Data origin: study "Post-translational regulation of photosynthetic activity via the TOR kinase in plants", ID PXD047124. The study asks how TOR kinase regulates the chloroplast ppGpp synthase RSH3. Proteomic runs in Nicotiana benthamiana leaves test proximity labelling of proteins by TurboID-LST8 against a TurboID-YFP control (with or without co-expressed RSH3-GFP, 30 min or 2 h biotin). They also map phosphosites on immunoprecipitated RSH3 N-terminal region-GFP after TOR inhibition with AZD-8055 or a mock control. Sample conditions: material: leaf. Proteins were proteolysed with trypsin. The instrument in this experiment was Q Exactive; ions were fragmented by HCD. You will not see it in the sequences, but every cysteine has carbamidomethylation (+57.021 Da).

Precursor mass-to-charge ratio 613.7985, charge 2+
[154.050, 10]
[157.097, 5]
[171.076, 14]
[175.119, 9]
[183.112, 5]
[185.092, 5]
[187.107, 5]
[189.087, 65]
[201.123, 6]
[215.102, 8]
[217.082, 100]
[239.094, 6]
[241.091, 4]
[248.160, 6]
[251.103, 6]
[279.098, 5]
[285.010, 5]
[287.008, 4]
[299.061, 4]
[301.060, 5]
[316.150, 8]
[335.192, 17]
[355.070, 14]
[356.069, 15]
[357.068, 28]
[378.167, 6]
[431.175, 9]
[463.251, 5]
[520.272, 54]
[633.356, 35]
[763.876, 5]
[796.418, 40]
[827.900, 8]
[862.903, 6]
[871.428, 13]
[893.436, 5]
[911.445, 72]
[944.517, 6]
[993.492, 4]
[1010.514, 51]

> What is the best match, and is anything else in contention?
SEVDYLGQSTK
Match confidence: 99%

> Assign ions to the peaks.
248.160 is y2; 335.192 is y3; 463.251 is y4; 520.272 is y5; 633.356 is y6; 796.418 is y7; 911.445 is y8; 1010.514 is y9; 217.082 is b2; 316.150 is b3; 431.175 is b4; 893.436 is y8-H2O; 993.492 is y9-NH3; 189.087 is a2; 187.107 is int. VD-CO; 215.102 is int. VD; 251.103 is int. DY-CO; 279.098 is int. DY; 378.167 is int. VDY